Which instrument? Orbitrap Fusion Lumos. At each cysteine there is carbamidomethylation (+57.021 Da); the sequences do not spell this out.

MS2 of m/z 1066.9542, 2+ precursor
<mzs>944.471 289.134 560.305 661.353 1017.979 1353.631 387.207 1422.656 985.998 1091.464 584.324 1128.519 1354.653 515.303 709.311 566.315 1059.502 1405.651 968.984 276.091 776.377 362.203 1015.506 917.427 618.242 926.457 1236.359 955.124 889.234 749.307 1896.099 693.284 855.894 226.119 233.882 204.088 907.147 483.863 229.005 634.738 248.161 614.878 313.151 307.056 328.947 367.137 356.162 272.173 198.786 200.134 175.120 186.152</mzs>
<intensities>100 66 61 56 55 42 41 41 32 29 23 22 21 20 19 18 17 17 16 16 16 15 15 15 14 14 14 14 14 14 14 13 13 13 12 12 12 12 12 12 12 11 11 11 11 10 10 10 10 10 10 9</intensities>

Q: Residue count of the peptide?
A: Length: 18 residues.

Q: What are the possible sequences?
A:
1. ILCKS[+79.9663]PQS[+79.9663]DPADTPTNTK [99%]

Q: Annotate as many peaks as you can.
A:
226.119 int(PQ)
248.161 y2
289.134 int(CK)
313.151 int(PTN)
362.203 y3
387.207 b3
515.303 b4
560.305 y5
584.324 b5-H3PO4
634.738 b10-H2O++
661.353 y6
776.377 y7
926.457 y9-H2O
944.471 y9
1059.502 y10
1091.464 b9-H3PO4
1128.519 y11-H3PO4
1353.631 y13-H3PO4
1354.653 y13-H3PO4 isotope